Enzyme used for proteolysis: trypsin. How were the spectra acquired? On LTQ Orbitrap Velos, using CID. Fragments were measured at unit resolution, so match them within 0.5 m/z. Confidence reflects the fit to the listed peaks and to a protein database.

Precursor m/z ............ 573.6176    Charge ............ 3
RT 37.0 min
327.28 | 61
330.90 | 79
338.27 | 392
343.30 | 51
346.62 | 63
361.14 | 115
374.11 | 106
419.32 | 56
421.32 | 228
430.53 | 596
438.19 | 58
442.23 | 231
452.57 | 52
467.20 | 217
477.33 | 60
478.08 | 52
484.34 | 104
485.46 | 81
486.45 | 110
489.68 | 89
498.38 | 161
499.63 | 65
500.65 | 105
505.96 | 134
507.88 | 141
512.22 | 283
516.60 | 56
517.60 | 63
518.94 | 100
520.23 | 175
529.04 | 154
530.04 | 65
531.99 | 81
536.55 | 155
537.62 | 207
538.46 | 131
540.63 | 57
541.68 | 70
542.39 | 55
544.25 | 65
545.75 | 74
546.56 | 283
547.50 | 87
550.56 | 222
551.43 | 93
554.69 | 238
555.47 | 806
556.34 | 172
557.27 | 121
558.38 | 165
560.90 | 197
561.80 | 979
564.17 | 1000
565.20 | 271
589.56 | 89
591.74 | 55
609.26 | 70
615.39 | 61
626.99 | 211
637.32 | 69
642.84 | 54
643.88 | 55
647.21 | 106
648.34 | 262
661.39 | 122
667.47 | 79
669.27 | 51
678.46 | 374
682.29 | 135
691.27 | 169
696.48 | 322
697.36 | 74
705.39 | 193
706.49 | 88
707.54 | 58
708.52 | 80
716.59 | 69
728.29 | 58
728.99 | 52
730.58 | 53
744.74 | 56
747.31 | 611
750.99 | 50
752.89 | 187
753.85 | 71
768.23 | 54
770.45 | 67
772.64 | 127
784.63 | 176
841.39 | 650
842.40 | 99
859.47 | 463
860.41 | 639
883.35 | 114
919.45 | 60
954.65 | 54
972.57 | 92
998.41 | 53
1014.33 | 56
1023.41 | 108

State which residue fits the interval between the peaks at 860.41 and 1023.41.
Delta = 163.00; match: tyrosine (Y) (residue mass 163.06).

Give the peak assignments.
338.27 (y2 +YR), 467.20 (y3 +E), 696.48 (y5 +QT), 859.47 (y6 +Y), 972.57 (y7 +L), 536.55 (y8++ +V), 419.32 (b4), 520.23 (b5 +T), 648.34 (b6 +Q), 747.31 (b7 +V), 860.41 (b8 +L), 1023.41 (b9 +Y), 512.22 (b9++), 626.99 (b11++ +QT), 691.27 (b12++ +E), 430.53 (y6++ or b8++), 697.36 (y5 iso1)

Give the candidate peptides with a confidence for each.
{"PGTYTQVLYQTEYR": "confident"}

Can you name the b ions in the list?
b4, b5, b6, b7, b8, b9, b11 and b12.

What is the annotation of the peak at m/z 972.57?
Identity of m/z 972.57: y7 - the last 7 residues (LYQTEYR), charge 1+.